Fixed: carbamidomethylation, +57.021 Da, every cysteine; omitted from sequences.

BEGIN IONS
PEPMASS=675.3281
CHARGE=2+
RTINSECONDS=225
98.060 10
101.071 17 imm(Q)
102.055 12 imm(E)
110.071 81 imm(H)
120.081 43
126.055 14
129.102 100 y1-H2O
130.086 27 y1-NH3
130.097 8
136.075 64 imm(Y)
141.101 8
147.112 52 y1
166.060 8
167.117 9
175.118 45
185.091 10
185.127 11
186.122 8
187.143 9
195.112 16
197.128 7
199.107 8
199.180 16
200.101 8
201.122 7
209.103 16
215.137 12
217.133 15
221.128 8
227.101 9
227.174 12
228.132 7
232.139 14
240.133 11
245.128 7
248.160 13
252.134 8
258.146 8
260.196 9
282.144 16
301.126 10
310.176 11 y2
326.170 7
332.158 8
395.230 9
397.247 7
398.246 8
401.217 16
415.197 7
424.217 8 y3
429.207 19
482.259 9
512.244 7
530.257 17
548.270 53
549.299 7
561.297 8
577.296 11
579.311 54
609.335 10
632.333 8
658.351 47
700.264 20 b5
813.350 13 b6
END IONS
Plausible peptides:
- [Formyl]-QYEHNIINYK [low, 55%]
Neutral mass: 1348.642 Da

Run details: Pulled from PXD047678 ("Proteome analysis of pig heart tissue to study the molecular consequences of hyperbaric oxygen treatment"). This one is from Sus scrofa domesticus. Recorded for this sample: material: heart tissue (left ventricle); treatment: control (normobaric ventilation); extract: Triton X-100 soluble supernatant. Protease: trypsin. Recorded with HCD fragmentation (instrument: Q Exactive).